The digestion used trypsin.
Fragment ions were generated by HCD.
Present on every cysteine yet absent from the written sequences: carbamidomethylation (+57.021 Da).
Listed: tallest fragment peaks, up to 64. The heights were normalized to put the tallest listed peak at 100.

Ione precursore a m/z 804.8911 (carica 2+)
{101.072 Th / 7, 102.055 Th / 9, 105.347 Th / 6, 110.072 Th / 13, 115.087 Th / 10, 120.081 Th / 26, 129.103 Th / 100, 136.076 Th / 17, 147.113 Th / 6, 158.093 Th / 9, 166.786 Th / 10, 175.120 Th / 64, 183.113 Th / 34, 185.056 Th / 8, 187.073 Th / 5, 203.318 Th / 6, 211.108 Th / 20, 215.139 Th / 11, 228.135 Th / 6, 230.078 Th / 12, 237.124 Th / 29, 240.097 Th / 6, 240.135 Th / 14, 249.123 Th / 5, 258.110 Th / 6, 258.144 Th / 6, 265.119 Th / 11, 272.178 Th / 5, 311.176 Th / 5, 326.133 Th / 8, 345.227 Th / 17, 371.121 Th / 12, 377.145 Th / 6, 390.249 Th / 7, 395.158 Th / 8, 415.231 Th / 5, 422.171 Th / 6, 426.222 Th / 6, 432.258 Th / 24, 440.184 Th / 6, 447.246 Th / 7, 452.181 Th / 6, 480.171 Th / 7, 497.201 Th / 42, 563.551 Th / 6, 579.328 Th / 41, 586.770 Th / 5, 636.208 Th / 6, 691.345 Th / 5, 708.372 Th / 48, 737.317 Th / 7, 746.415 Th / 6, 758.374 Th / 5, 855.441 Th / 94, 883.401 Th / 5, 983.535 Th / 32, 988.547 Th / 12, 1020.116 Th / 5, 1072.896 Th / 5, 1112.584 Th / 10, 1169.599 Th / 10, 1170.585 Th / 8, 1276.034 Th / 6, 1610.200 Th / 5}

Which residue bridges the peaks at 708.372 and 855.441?
The observed gap, 147.069, agrees with the residue mass of phenylalanine (F), 147.068.

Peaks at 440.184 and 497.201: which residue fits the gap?
Between the peaks lies a gap of 57.017, matching glycine (G), for which the residue mass is 57.021.

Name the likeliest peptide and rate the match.
(pyro)-QVDNGEKFEFSGLR
Probability: 99%

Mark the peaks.
y7 (855.441), y1 (175.120), y6 (708.372), b5 (497.201), y5 (579.328), a2 (183.113), y8 (983.535), imm F (120.081), y4 (432.258), b2 (211.108), y3 (345.227), internal EK-H2O (240.135), internal DN (230.078), y10 (1169.599), y9 (1112.584), imm E (102.055), y1-NH3 (158.093), b3 (326.133), imm Q (101.072), b7-NH3 (737.317), b5-NH3 (480.171), b4-H2O (422.171), b4 (440.184), internal EK (258.144), internal GE (187.073), b8-H2O (883.401), y6-NH3 (691.345), y4-NH3 (415.231)